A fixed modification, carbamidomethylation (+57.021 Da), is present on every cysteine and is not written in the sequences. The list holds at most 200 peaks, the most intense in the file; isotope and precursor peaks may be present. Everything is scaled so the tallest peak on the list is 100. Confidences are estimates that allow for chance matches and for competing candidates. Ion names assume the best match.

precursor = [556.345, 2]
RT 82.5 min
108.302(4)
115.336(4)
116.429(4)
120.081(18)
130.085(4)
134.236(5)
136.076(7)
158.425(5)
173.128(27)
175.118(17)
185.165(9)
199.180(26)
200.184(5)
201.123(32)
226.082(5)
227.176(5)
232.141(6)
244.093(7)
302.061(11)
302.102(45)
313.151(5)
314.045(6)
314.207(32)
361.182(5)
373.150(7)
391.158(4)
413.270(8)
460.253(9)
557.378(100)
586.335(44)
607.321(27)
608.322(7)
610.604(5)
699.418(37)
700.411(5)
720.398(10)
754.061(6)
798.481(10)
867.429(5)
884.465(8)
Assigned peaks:
* 175.118 = y1
* 586.335 = y6
* 699.418 = y7
* 798.481 = y8
* 201.123 = b2
* 314.207 = b3
* 413.270 = b4
* 173.128 = a2
* 199.180 = internal-IL-CO
* 227.176 = internal-IL
* 200.184 = internal-IL-CO isotope
Best candidate: SILVIGSGPIR
ID confidence: firm, 99%
Mods: none | Molecular formula: C50H90N14O14 | Theoretical neutral mass: 1110.6761 Da | Cleavages seen: 5 of 10 | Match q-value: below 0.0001 | Neutral mass: 1110.675 Da | Residues whose order the peaks leave open: S1-I2, G6-I10

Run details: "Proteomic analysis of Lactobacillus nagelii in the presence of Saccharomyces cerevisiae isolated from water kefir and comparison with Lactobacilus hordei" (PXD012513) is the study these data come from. Experimental condition: organism: Liquorilactobacillus hordei; strain: TMW 1.1822; material: whole culture cells; treatment: none (single culture); time: 10 hour; medium: water kefir medium. Proteins were digested with trypsin. MS instrument: Q Exactive HF | fragmentation: HCD.